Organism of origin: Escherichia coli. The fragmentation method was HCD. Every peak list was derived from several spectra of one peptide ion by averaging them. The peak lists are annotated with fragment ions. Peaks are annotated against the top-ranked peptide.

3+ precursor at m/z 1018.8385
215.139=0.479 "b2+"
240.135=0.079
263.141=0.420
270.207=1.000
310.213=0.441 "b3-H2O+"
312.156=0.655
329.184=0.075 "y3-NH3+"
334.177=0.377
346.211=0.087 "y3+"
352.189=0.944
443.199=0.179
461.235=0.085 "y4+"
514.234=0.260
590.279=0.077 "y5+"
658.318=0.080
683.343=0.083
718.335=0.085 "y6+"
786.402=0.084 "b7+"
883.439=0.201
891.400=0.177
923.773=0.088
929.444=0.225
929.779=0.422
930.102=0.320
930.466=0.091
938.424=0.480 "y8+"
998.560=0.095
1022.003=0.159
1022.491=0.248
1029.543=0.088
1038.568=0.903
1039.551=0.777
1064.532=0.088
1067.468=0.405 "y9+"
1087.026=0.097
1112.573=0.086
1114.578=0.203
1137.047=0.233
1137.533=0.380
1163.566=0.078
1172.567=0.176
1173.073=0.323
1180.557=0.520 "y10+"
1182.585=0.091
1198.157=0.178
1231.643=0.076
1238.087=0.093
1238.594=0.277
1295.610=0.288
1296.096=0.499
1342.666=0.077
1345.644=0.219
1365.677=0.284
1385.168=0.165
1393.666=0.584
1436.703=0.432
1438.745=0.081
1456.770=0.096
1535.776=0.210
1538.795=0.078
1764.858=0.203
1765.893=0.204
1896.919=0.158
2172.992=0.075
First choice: LTIPVDM(ox)ATELM(ox)TQVAKLEGYQEDQAK (very likely)
Modifications: oxidation on M7 and oxidation on M12 | Molecular formula: C131H216N32O47S2 | Calculated mass: 3053.4937 Da | Order not shown by the fragments: L1-T2, I3-M7, A8-K17, G20-Y21, Q25-K27